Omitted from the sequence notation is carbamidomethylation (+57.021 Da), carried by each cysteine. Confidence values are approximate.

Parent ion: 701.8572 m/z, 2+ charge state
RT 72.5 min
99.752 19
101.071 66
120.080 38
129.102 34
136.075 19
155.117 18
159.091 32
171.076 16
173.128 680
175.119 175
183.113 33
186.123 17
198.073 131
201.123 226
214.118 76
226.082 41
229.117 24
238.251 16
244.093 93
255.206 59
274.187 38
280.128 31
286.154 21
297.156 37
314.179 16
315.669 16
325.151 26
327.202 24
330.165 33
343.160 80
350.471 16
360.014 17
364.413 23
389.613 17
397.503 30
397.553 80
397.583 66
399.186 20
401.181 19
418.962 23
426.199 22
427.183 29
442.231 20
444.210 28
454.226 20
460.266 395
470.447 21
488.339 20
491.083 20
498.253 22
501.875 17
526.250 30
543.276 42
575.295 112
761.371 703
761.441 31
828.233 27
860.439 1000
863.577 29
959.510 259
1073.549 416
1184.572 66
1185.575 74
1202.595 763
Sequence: TVENVVWDWVR
Match confidence: near certain, 99%
Molecular formula: C65H95N17O18
Bonds covered: 9 of 10
Observed mass: 1401.700 Da
Order not fixed by the main ion series: T1-V2
Labelled peaks: {"159.091": "W immonium", "173.128": "a2", "175.119": "y1", "183.113": "b2-H2O", "186.123": "internal NV-CO", "201.123": "b2", "214.118": "internal NV", "226.082": "internal EN-H2O", "229.117": "internal VE", "244.093": "internal EN", "274.187": "y2", "286.154": "internal VW", "325.151": "internal VEN-H2O", "330.165": "b3", "343.160": "internal VEN", "401.181": "internal VWD", "426.199": "b4-H2O", "427.183": "b4-NH3", "442.231": "internal VENV", "444.210": "b4", "460.266": "y3", "526.250": "b5-NH3", "543.276": "b5", "575.295": "y4", "761.371": "y5", "860.439": "y6", "959.510": "y7", "1073.549": "y8", "1184.572": "y9-H2O", "1185.575": "y9-NH3", "1202.595": "y9"}

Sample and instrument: Sample species: Schistosoma mansoni. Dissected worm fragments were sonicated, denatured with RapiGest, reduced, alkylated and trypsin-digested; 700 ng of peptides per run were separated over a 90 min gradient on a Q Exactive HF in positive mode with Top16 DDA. Recorded for this sample: material: esophageal fragment of adult worm; time: adult, 45 days after mouse infection. Digestion protease: trypsin. What were the spectra measured on? Q Exactive HF.